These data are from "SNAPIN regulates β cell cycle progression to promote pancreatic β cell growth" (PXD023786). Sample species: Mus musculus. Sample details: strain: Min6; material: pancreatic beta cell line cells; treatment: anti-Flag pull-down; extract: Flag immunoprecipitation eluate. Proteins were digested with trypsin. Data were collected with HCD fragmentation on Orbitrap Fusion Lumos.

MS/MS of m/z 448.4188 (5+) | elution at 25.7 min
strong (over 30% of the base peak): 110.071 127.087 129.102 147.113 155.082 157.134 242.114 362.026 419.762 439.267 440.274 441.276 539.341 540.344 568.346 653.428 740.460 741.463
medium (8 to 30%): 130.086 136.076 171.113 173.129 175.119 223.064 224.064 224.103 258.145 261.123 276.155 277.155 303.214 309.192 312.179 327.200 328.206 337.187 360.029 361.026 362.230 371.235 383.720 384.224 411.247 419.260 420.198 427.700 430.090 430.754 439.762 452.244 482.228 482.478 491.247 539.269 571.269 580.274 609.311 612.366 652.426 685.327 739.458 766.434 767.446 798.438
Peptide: QAISIRDHMNTSAQGHSQEK
Conf.: 0.60
Labelled peaks: 147.11 -> y1, 276.16 -> y2, 491.25 -> y4, 685.33 -> y6, 129.10 -> y1-H2O, 130.09 -> y1-NH3, 258.15 -> y2-H2O, 766.43 -> b7-H2O, 383.72 -> b7-H2O^2, 452.24 -> b8-H2O^2, 110.07 -> imm. H